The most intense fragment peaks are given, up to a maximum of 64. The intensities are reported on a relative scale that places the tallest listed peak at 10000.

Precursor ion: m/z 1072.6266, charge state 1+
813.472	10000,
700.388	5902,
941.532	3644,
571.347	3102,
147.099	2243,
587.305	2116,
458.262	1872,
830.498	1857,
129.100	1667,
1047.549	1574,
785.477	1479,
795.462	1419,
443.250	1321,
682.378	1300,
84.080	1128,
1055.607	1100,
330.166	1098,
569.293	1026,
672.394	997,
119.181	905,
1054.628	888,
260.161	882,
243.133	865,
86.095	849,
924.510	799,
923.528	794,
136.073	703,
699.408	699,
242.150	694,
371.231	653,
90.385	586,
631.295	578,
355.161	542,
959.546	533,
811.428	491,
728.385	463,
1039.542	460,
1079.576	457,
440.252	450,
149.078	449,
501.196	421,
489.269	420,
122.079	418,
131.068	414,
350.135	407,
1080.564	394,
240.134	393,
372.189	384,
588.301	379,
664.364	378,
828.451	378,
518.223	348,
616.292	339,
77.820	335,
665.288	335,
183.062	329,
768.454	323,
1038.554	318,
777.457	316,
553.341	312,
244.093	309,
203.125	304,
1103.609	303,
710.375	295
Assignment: LEKSELIQL, probability 99%
PTMs: none
Chemical formula: C48H85N11O16
Calculated monoisotopic mass: 1071.6176 Da
Precursor error: +1.6 ppm
Bonds covered: 8 of 8
Measured neutral mass: 1071.619 Da
Stretches of unproven order: none
Fragment matches: 260.161 [y(2)] | 830.498 [y(7)] | 959.546 [y(8)] | 243.133 [b(2)] | 371.231 [b(3)] | 458.262 [b(4)] | 587.305 [b(5)] | 700.388 [b(6)] | 813.472 [b(7)] | 941.532 [b(8)] | 242.150 [y(2)-H2O] | 440.252 [b(4)-H2O] | 569.293 [b(5)-H2O] | 682.378 [b(6)-H2O] | 795.462 [b(7)-H2O] | 923.528 [b(8)-H2O] | 924.510 [b(8)-NH3] | 672.394 [a(6)] | 785.477 [a(7)] | 1055.607 [parent-NH3] | 330.166 [internal SEL] | 443.250 [internal SELI] | 84.080 [K-NH3 immonium] | 86.095 [L/I immonium]

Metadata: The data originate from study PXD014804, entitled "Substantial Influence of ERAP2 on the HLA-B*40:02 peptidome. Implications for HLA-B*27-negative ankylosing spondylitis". Derived from Homo sapiens. Sample details: strain: HMy2.C1R transfected with HLA-B*40:02; material: B lymphoblastoid cells; extract: HLA class I-bound peptides (W6/32 immunoaffinity, acid elution). The samples were not digested with a protease. Spectra were acquired by HCD fragmentation; the instrument was Q Exactive.